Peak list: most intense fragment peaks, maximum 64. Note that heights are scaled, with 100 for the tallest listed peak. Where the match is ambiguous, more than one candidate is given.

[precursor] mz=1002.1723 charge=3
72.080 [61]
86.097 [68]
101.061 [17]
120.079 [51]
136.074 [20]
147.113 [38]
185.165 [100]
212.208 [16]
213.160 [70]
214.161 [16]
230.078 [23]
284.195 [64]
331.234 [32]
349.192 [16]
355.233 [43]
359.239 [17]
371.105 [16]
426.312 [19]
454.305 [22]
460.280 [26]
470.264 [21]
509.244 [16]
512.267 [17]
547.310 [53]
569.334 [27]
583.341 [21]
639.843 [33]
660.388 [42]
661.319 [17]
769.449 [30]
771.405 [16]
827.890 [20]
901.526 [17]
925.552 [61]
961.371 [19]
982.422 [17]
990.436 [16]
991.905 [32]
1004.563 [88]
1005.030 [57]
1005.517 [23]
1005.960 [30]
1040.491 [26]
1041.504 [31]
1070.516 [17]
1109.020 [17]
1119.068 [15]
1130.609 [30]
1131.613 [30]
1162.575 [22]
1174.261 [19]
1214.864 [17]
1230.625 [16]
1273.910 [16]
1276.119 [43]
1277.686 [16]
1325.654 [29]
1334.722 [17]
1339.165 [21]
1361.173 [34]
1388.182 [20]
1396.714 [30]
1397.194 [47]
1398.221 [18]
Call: VLAAVDLSRPEDQFEGFNDQIISEALK
Confidence: firm, 99%
Close rivals: n/a
Modified residues: none; Formula: C133H210N34O45; Mass error: -7.9 ppm; Bond coverage: 16 of 26; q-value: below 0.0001; Species: Pseudomonas putida; Order taken from the database: V1-L2, L7-S8, P10-F14, E15-G16, N18-D19, Q20-I21, A25-L26
Explained peaks: {"immonium V": 72.080, "immonium L/I": 86.097, "immonium F": 120.079, "y_1": 147.113, "a_2": 185.165, "b_2": 213.160, "int(ND)": 230.078, "b_3": 284.195, "y_3": 331.234, "b_4": 355.233, "a_5": 426.312, "b_5": 454.305, "y_4": 460.280, "int(DQII)": 470.264, "y_5": 547.310, "b_6": 569.334, "y_6": 660.388, "b_8": 769.449, "b_14^2+": 771.405, "y_8": 901.526, "b_9": 925.552, "y_18^2+": 1040.491, "y_10": 1130.609, "y_10 M+1": 1131.613, "y_22^2+": 1276.119, "y_11": 1277.686, "y_23^2+": 1325.654, "y_24^2+": 1361.173, "y_25-NH3^2+": 1388.182, "y_25^2+": 1396.714}

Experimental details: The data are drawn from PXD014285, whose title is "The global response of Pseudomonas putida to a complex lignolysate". Taxon: Pseudomonas putida KT2440. Sample details: strain: KT2440; material: cell pellet; time: 10 hours. The proteins underwent trypsin digestion. The peptides were measured on 6550 iFunnel Q-TOF LC/MS.